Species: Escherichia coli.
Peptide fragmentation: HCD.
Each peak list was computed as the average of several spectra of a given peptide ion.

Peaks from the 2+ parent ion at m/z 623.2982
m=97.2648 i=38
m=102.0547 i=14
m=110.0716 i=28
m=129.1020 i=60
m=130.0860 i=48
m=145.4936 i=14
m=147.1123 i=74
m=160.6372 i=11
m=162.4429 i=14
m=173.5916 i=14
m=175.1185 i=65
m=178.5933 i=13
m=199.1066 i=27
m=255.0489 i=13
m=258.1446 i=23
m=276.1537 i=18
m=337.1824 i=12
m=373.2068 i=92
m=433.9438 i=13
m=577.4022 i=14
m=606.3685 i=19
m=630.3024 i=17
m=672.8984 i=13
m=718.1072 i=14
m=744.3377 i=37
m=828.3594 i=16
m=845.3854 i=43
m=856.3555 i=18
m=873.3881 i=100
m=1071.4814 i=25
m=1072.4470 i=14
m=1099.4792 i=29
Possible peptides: {"RLC(+57.02)EANEPEK": "99%"}
Modifications: carbamidomethylation on C3
Formula: C50H84N16O19S
Matched intensity: 64%
Bond coverage: 5 of 9
Taxon: Escherichia coli
Order not shown by the fragments: R1-A5
Annotation:
  102.05 imm. E
  129.10 y1-H2O
  130.09 y1-NH3
  147.11 y1
  258.14 y2-H2O
  276.15 y2
  373.21 y3
  630.30 b5
  744.34 b6
  845.39 a7
  856.36 b7-NH3
  873.39 b7
  1071.48 y9-H2O
  1072.45 y9-NH3
  1099.48 b9